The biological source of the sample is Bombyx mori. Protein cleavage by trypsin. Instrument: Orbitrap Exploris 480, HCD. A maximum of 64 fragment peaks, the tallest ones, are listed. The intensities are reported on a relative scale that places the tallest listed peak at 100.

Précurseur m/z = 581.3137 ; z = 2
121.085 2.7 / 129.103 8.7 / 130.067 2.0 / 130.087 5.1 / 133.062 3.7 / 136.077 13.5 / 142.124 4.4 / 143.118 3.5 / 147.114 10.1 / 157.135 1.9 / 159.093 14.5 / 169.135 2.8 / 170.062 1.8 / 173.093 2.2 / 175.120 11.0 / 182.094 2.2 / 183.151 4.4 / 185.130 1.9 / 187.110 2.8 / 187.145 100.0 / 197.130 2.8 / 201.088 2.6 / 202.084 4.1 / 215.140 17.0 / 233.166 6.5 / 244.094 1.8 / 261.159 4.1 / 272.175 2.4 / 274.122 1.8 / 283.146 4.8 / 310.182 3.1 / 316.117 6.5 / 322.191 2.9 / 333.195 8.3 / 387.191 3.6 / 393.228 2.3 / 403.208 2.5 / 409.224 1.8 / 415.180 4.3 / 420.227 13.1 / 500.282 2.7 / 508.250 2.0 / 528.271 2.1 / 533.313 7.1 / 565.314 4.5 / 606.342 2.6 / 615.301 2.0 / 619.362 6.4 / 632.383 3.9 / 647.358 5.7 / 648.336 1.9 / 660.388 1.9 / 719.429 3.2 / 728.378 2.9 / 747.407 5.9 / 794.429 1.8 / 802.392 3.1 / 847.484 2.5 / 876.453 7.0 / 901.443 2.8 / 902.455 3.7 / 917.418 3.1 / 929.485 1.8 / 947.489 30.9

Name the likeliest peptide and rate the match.
TIAEDVLSWK
Probability correct: 99%

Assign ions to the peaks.
y1 (147.114); y2 (333.195); y3 (420.227); y4 (533.313); y5 (632.383); y6 (747.407); y7 (876.453); y8 (947.489); b2 (215.140); y1-H2O (129.103); y1-NH3 (130.087); y8-H2O (929.485); b2-H2O (197.130); a2 (187.145); internal IA-CO (157.135); internal AE-CO (173.093); internal IA (185.130); internal AE (201.088); internal SW (274.122); internal AED (316.117); immonium W (159.093)

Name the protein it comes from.
Diphosphomevalonate decarboxylase (MPPD_Bm, A5A7A2), residues 90 to 99.